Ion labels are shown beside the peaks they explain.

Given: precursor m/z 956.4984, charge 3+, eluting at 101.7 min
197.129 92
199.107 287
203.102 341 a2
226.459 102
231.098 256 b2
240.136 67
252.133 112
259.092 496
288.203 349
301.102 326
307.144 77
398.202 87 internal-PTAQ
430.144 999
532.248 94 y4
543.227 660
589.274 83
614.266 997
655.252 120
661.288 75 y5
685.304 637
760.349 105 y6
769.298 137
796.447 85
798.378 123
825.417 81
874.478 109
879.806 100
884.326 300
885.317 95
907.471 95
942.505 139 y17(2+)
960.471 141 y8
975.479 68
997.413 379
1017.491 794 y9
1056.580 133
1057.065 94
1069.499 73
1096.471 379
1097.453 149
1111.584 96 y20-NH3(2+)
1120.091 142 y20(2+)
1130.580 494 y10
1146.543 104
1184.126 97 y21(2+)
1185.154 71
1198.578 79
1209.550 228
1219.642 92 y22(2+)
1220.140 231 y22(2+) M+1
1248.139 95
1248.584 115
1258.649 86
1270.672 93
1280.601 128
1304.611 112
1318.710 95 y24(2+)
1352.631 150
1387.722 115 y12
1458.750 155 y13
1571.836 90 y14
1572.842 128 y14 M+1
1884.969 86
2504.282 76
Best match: TEPTAQQNLALQLAEKLGSLVENNER at M+1
Reliability: 0.80
Observed mass: 2866.473 Da (M+1 peak)

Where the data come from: Sample species: Homo sapiens. Sample details: clinical group: rheumatoid arthritis; material: CD4+ T cells; method: LC-MS/MS Q Exactive. Digest: trypsin. Spectra were acquired by HCD fragmentation.